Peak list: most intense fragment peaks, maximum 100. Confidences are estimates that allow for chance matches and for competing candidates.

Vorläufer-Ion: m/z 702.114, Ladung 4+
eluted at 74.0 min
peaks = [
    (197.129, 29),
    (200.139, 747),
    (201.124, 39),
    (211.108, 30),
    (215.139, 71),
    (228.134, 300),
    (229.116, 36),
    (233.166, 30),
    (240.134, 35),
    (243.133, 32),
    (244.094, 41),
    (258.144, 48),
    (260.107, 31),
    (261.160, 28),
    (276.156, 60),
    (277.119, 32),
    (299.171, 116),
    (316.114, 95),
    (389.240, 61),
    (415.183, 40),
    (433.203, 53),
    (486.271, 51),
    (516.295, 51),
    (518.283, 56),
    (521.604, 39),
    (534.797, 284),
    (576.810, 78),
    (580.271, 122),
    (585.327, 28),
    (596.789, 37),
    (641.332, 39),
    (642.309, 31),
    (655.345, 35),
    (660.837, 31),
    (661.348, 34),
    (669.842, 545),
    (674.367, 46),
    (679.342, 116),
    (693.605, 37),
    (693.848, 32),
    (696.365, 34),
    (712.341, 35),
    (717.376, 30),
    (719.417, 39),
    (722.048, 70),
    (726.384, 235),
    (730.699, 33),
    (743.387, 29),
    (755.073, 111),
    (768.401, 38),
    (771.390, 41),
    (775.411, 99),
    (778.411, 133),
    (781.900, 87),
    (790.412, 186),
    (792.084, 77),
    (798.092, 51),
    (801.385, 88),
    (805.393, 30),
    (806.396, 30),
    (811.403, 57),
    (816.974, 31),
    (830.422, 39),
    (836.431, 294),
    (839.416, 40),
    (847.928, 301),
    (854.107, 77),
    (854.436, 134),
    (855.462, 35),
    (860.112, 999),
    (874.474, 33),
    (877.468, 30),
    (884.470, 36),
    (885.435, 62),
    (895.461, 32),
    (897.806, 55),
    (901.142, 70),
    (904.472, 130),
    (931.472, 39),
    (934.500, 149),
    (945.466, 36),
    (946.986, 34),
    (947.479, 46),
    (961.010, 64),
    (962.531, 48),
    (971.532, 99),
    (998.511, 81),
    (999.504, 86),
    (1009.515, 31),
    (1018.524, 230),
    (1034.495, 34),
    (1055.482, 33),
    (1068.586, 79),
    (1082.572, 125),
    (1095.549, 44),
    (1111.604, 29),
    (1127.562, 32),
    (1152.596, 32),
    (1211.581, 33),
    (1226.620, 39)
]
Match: NLADEVKDLLDQIGEGGRNIHEIEK
How sure: 0.99
Competing matches: nothing close
Formula: C119H197N35O43 | Theoretical neutral mass: 2804.4305 Da | Cleavages seen: 19 of 24 | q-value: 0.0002 | Protein: Myosin heavy chain, muscle (PSYICH_LOCUS1747, A0A9P0CBR1) | Taxon: Psylliodes chrysocephalus | Precursor neutral mass: 2804.427 Da
Ion assignments: 860.112 y23³⁺, 200.139 a2, 669.842 y12²⁺, 847.928 y15²⁺, 228.134 b2, 836.431 y22³⁺, 726.384 y13²⁺, 1018.524 y18²⁺, 790.412 y14²⁺, 904.472 y16²⁺, 1082.572 y19²⁺, 299.171 b3, 755.073 y20³⁺, 316.114 ADE internal, 781.900 y14-NH3²⁺, 998.511 b9, 576.810 y10²⁺, 215.139 EI-CO internal, 722.048 y19³⁺, 961.010 y17²⁺, 885.435 b8, 389.240 y3, 276.156 y2, 518.283 y4, 897.806 y24³⁺, 798.092 y21³⁺, 258.144 y2-H2O, 244.094 DQ internal, 415.183 ADEV internal, 839.416 y15-NH3²⁺, 1226.620 b11, 641.332 y11²⁺, 655.345 y5, 895.461 y16-H2O²⁺, 243.133 EI internal, 1009.515 y18-H2O²⁺, 642.309 b6, 660.837 y12-H2O²⁺, 717.376 y13-H2O²⁺, 211.108 b2-NH3, 1111.604 b10

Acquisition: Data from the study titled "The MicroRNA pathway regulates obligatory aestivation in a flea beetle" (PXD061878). The analysed material came from Psylliodes chrysocephalus. Recorded for this sample: material: whole body, adult females (pool of 4). Cleaved with trypsin. Instrument: Q Exactive; fragmentation: HCD.